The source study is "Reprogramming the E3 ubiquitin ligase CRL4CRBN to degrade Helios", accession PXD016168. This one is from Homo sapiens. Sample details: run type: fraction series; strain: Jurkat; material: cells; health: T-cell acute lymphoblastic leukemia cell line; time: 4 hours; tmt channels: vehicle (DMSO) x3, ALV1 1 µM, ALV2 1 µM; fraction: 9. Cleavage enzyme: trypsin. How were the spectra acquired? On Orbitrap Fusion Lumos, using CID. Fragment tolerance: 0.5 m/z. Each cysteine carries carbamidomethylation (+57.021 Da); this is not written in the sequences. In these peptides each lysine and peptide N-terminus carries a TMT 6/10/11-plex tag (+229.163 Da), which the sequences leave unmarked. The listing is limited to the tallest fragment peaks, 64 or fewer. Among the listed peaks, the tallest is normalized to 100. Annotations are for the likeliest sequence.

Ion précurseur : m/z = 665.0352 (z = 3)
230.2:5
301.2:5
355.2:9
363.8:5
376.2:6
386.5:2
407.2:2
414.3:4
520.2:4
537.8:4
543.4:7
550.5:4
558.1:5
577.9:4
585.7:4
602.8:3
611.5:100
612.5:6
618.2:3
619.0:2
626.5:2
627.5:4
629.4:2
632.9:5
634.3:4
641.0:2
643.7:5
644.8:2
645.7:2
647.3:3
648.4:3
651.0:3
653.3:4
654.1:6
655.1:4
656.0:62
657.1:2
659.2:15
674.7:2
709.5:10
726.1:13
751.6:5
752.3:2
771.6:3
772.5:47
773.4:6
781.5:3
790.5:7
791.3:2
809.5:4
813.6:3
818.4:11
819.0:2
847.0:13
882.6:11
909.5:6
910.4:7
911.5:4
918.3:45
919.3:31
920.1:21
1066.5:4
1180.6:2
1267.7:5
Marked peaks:
| m/z | ion |
|---|---|
| 376.2 | y1 +K |
| 629.4 | y3 +PR |
| 813.6 | y5 +SP |
| 537.8 | y7 2+ +FN |
| 726.1 | y10 2+ +NDF |
| 790.5 | y11 2+ +E |
| 847.0 | y12 2+ +L |
| 301.2 | b1 +A |
| 414.3 | b2 +L |
| 543.4 | b3 +E |
| 772.5 | b5 +ND |
| 1066.5 | b7 +FF |
| 1180.6 | b8 +N |
| 1267.7 | b9 +S |
| 809.5 | b12 2+ +PPR |
| 709.5 | y4-NH3 |
| 611.5 | y8 2+ or y3-H2O |
| 659.2 | prec-H2O 3+ |
| 773.4 | b5 isotope |
Interpretation: ALENDFFNSPPRK (0.99)
Modified residues: only the fixed ones
Calculated mass: 1992.0835 Da
Backbone bonds with an ion: 10 of 12
Order taken from the database: N4-D5, P11-R12